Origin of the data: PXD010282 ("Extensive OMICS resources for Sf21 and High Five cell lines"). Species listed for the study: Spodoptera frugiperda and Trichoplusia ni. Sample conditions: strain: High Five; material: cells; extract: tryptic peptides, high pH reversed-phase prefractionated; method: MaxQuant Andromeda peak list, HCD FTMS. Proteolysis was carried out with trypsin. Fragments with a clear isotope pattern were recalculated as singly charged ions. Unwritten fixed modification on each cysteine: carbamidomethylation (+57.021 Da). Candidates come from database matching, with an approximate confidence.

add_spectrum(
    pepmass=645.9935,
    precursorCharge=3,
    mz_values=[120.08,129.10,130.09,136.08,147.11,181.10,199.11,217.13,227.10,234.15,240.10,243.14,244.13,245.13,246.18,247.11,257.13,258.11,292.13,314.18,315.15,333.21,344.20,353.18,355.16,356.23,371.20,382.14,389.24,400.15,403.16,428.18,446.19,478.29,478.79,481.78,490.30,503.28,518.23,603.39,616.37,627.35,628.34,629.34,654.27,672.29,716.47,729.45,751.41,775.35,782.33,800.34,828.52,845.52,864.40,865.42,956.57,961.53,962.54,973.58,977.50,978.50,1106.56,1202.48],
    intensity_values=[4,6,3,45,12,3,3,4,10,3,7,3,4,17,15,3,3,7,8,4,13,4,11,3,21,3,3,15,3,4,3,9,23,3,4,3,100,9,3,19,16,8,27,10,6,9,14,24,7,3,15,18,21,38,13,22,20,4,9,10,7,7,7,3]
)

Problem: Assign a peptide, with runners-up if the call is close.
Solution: QWMPEQYQELIPFVK
Conf.: high, 99%

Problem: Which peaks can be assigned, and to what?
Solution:
120.08 → immonium F
129.10 → y1-H2O
130.09 → y1-NH3
136.08 → immonium Y
147.11 → y1
199.11 → PE-CO internal
217.13 → PF-CO internal
227.10 → PE internal
240.10 → EQ-H2O internal
243.14 → EL internal
245.13 → PF internal
246.18 → y2
258.11 → EQ internal
292.13 → QY internal
315.15 → b2
344.20 → PFV internal
353.18 → QEL-H2O internal
355.16 → PEQ internal
371.20 → QEL internal
428.18 → b3-H2O
446.19 → b3
478.29 → y8-H2O++
490.30 → y4
518.23 → PEQY internal
603.39 → y5
654.27 → b5-H2O
672.29 → b5
716.47 → y6
782.33 → b6-H2O
800.34 → b6
845.52 → y7
973.58 → y8

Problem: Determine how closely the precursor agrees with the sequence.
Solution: m/z calculated: 645.9940. Resulting error: -0.7 ppm.

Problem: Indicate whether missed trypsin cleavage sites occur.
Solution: Missed sites: 0.